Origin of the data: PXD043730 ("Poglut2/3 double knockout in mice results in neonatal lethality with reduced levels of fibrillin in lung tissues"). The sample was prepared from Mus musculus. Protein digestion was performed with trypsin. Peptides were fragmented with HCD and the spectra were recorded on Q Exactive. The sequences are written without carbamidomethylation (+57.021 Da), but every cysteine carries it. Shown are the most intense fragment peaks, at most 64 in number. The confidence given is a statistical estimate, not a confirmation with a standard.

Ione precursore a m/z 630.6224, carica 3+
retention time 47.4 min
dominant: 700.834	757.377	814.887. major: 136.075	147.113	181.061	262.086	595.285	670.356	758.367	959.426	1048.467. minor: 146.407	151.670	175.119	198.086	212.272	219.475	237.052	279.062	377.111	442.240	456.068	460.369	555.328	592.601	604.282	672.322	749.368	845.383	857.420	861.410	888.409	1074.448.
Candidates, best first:
1) NM[Oxidation]DLGLRDGGSYEQYR, probability 99%
PTMs: oxidation on M2
Calculated mass: 1888.8374 Da
Mass error: +4.2 ppm
Bonds covered: 10 of 15
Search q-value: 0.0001
Protein's organism: Mus musculus
Fragment assignments: imm Y 136.075 | y1 175.119 | b2-64 198.086 | b2 262.086 | b3 377.111 | int GLRD 442.240 | y4 595.285 | y11^2 672.322 | y12^2 700.834 | y13^2 757.377 | y14^2 814.887 | y6 845.383 | y15^2 888.409 | y8 959.426 | y9 1074.448